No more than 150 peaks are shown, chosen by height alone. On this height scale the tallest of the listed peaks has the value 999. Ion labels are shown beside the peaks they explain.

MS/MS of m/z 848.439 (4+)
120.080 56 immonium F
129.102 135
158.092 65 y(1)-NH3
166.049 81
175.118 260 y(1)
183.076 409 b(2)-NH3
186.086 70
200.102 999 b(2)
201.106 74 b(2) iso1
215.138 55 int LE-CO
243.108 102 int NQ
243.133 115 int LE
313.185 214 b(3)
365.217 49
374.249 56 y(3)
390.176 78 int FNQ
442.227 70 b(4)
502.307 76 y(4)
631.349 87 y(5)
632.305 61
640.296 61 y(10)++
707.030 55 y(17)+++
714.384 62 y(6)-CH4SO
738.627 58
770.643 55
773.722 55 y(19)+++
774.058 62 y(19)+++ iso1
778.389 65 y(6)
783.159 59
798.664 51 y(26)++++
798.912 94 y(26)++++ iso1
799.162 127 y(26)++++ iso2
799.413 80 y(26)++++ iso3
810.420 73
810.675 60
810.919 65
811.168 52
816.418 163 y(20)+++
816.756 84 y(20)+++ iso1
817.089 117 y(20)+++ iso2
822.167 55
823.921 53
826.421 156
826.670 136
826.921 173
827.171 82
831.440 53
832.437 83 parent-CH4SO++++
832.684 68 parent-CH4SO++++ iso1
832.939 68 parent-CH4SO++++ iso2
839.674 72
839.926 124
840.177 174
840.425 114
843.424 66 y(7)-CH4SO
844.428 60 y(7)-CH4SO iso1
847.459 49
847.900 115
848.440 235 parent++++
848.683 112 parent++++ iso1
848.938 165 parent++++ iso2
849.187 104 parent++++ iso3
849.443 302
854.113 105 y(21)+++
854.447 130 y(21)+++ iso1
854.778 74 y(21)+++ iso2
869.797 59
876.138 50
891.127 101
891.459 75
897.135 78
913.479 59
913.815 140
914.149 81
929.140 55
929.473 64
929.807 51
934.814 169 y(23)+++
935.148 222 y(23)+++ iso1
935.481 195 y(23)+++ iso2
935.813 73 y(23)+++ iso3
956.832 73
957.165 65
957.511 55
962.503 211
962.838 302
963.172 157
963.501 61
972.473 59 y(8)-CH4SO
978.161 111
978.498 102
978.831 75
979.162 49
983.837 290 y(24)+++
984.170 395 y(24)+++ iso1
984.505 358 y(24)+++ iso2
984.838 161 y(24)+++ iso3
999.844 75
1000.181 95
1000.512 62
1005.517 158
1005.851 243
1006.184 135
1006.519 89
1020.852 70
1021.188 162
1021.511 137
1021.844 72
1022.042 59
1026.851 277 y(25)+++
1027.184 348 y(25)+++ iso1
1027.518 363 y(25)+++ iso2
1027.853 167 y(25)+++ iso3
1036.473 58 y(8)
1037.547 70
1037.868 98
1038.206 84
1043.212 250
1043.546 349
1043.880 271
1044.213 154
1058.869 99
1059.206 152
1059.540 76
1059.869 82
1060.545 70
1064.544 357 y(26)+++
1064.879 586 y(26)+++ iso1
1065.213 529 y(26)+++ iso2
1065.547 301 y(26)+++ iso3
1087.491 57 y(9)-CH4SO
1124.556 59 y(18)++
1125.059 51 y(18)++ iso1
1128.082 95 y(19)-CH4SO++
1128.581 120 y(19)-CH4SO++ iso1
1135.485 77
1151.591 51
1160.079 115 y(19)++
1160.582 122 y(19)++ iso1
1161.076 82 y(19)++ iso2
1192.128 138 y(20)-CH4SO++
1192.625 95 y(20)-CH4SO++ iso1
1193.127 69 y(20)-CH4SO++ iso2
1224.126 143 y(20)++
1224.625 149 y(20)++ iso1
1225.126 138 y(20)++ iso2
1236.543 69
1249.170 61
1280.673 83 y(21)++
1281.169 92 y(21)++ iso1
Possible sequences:
  AQLEFNQIKAEIERKLAEKDEEM[Oxidation]EQAKR, confident, 99%
Modified residues: oxidation on M23
Elemental formula: C144H240N42O50S
Order not fixed by the main ion series: A1-Q2, N6-Q7, I12-E18, K19-D20, A26-K27

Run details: The biological source of the sample is Homo sapiens. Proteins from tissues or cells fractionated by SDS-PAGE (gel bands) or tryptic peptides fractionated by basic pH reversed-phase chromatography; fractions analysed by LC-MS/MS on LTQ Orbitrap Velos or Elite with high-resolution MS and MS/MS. Sample conditions: clinical group: histologically normal; time: fetal; material: heart; extract: basic reversed-phase peptide fractionation; method: basic reversed-phase fractionation, LTQ Orbitrap Elite; fraction: 29. Digestion was done with trypsin. Fragmentation type: HCD.